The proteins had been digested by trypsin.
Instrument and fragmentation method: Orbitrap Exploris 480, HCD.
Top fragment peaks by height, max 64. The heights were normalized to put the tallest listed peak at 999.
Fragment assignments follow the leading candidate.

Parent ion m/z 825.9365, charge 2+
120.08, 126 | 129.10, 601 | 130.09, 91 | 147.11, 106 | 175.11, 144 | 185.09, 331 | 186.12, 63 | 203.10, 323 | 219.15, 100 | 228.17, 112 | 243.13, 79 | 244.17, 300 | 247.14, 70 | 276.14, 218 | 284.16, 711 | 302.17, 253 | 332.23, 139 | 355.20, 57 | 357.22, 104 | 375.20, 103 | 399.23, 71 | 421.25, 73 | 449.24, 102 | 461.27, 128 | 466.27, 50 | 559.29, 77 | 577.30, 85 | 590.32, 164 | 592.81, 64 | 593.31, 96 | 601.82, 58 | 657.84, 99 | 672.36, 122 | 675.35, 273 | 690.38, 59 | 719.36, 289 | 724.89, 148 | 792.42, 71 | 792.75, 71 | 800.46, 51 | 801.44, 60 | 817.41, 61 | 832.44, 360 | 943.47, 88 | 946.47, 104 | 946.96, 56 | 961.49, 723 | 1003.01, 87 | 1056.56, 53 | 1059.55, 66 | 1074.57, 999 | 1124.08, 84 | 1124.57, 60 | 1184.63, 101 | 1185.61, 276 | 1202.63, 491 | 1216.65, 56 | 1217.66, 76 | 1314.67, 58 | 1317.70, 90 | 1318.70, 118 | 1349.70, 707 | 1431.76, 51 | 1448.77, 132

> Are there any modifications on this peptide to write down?
No modification to report.

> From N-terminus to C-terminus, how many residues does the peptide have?
It contains 14 residues.

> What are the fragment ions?
- 147.11: y1
- 332.23: y3
- 461.27: y4
- 590.32: y5
- 719.36: y6
- 832.44: y7
- 961.49: y8
- 1074.57: y9
- 1202.63: y10
- 601.82: y10++
- 1349.70: y11
- 675.35: y11++
- 1448.77: y12
- 724.89: y12++
- 203.10: b2
- 302.17: b3
- 449.24: b4
- 577.30: b5
- 690.38: b6
- 129.10: y1-H2O
- 130.09: y1-NH3
- 943.47: y8-H2O
- 1056.56: y9-H2O
- 1184.63: y10-H2O
- 1185.61: y10-NH3
- 592.81: y10-H2O++
- 593.31: y10-NH3++
- 185.09: b2-H2O
- 284.16: b3-H2O
- 559.29: b5-H2O
- 175.11: a2
- 421.25: a4
- 186.12: int(GK)
- 219.15: int(VF-CO)
- 243.13: int(LE)
- 247.14: int(VF)
- 276.14: int(FQ)
- 375.20: int(VFQ)
- 120.08: immonium F

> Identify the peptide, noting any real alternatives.
TTVFQLEIEEEGKK (confidence 0.99)

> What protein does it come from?
Large ribosomal subunit protein bL25 (rplY, Q72BR0, Nitratidesulfovibrio vulgaris), residues 60 to 73.

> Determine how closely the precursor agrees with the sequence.
Theoretical m/z = 825.9329, thus error = +4.4 ppm.